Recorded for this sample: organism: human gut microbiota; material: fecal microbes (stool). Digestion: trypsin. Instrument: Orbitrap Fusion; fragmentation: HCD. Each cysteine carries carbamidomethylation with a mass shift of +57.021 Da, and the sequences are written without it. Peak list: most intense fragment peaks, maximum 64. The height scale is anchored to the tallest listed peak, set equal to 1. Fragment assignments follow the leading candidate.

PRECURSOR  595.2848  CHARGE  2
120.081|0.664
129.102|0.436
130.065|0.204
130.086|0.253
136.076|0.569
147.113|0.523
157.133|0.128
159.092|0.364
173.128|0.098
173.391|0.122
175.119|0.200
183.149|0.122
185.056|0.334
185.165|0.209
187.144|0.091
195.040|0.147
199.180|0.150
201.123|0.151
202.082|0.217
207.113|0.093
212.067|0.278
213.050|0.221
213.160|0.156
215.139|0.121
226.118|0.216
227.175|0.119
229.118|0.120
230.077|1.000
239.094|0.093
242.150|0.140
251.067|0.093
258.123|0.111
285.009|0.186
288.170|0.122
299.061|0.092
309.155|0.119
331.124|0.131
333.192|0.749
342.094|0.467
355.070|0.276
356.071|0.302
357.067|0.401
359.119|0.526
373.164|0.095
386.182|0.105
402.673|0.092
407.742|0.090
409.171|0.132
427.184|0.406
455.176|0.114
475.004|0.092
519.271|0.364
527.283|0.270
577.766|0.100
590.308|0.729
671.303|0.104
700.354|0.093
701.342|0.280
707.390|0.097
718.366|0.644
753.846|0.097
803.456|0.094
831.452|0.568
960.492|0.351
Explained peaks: 147.11 is y1+ +K, 333.19 is y2+ +W, 519.27 is y3+ +W, 590.31 is y4+ +A, 718.37 is y5+ +Q, 831.45 is y6+ +L, 960.49 is y7+ +E, 230.08 is b2+ +DN, 359.12 is b3+ +E, 671.30 is b6+ +LQA, 129.10 is y1-H2O+, 130.09 is y1-NH3+, 701.34 is y5-NH3+, 212.07 is b2-H2O+, 213.05 is b2-NH3+, 342.09 is b3-NH3+, 455.18 is b4-NH3+, 202.08 is a2+, 331.12 is a3+, 242.15 is int(LQ), 258.12 is int(AW), 373.16 is int(WW), 386.18 is int(QAW), 159.09 is immonium W
Likeliest peptide: DNELQAWWK, probability 0.99
Mods: none; Elemental formula: C55H76N14O16; Error: -1.1 ppm; Matched intensity: 55%; Cleavages seen: 7 of 8; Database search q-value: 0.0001; Observed mass: 1188.555 Da; Residues the ladder does not order: D1-N2